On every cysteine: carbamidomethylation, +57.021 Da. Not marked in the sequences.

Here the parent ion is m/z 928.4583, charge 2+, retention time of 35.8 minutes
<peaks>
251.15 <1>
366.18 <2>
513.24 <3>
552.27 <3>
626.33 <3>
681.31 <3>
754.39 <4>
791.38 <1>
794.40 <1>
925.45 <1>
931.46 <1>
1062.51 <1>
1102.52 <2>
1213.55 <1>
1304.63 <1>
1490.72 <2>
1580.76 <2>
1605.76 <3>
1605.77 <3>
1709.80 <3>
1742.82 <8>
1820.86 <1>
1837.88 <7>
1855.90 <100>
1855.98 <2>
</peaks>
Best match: IHDFLQGNHIEFEEK
Certainty: 99%
Mods: none
Elemental formula: C84H122N22O26
Calculated mass: 1854.8901 Da
Precursor mass error: +6.5 ppm
Species: Chryseobacterium nematophagum
Observed mass: 1854.902 Da
Ion assignments: b2 (251.15), b3 (366.18), b4 (513.24), y4 (552.27), b5 (626.33), y5 (681.31), b6 (754.39), y6 (794.40), b8 (925.45), y7 (931.46), b9 (1062.51), y9 (1102.52), y10-NH3 (1213.55), b11 (1304.63), y12 (1490.72), b13 (1580.76), y13 (1605.76), b14 (1709.80), y14 (1742.82), parent (1855.90)

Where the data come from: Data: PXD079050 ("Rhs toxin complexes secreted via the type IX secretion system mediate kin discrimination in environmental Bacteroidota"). Biological source: Chryseobacterium nematophagum. Sample details: material: culture supernatant (secreted proteins); time: overnight culture; extract: TCA precipitation. The digestion used trypsin. Recorded on timsTOF HT.